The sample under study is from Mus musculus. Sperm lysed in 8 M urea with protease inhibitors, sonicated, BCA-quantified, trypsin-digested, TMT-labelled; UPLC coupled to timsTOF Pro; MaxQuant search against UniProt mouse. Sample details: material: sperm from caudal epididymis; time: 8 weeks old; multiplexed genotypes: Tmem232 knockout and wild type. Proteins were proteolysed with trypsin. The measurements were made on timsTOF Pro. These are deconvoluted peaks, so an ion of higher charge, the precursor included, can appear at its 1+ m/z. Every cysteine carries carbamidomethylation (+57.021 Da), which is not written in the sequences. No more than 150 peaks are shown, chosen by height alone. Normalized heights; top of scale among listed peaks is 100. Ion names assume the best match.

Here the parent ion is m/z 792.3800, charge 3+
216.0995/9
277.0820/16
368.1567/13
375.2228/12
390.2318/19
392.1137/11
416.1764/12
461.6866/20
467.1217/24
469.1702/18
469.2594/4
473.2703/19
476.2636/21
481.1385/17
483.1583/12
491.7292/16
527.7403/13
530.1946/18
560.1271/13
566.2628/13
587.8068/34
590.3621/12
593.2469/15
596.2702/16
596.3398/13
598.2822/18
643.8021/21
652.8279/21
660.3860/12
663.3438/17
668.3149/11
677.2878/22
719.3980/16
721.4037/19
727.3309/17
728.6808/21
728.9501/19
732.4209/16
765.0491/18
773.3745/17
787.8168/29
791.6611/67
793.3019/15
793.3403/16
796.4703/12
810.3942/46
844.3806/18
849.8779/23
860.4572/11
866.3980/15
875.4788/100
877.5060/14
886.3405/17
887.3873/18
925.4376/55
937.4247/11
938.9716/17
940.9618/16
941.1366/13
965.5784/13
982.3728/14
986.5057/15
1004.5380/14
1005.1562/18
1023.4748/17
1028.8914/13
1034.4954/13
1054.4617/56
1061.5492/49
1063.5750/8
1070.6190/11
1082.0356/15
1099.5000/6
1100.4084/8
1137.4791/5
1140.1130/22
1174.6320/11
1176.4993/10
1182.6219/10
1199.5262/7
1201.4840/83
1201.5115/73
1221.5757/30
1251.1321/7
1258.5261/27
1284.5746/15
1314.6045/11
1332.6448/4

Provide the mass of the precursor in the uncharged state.
Result 2374.118 Da; calc: (m/z − 1.00728) × 3.

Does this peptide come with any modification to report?
Yes, the following: oxidation on M10.

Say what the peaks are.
{"368.1567": "int THE", "375.2228": "y3", "392.1137": "int DEM[+15.9949]", "416.1764": "int ETNA", "476.2636": "y4", "527.7403": "b9 2+", "652.8279": "y12-NH3 2+", "660.3860": "y6", "810.3942": "b7", "849.8779": "b15-NH3 2+", "875.4788": "y8", "925.4376": "b8", "986.5057": "y9-H2O", "1004.5380": "y9", "1023.4748": "y18 2+", "1054.4617": "b9", "1061.5492": "y10", "1174.6320": "y11", "1201.5115": "b10", "1314.6045": "b11"}

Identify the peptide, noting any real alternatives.
SEITHELDEM[+15.9949]IGETNALTDIK (very strong, 99%)

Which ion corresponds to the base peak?
Ion: y8. m/z: 875.4788. Corresponds to the last 8 residues (TNALTDIK), charge 1+.